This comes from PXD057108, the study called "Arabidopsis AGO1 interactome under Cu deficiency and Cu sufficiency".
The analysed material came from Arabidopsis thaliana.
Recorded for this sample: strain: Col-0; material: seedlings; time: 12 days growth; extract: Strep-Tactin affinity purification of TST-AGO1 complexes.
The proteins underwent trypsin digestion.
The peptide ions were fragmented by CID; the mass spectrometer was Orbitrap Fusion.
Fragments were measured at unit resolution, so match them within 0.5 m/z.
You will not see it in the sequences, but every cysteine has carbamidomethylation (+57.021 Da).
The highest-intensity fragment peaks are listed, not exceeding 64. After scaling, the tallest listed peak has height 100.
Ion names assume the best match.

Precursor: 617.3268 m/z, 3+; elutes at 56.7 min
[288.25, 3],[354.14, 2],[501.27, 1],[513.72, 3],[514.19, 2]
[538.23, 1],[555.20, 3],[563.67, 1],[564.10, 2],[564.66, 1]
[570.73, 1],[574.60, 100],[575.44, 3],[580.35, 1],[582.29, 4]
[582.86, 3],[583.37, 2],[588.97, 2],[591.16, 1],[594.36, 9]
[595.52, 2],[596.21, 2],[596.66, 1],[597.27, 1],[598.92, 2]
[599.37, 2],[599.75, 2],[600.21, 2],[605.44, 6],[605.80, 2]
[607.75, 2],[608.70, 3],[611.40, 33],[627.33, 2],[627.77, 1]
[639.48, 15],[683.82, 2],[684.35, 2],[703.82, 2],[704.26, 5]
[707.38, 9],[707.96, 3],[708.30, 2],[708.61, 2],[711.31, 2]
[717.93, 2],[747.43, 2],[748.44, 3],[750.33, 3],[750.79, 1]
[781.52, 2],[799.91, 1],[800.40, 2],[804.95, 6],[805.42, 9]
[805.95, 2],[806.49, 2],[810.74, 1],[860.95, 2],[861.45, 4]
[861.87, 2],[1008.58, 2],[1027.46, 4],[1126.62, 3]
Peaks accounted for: b9-H2O²⁺ at 513.72 | b5-H2O at 555.20 | y15³⁺ or y10-NH3²⁺ at 574.60 | y10²⁺ at 582.86 | y5 at 594.36 | y5+i at 595.52 | p-H2O³⁺ at 611.40 | y11²⁺ at 639.48 | y12²⁺ at 703.82 | y6 at 707.38 | y14²⁺ at 804.95 | y15²⁺ at 861.45 | b9-NH3 at 1027.46 | b10-NH3 at 1126.62
Proposed sequence: QLSDELRSDVIFNVSK 99%
PTMs: none; Chemical formula: C80H132N22O28; Calculated monoisotopic mass: 1848.9581 Da; Intensity explained: 64%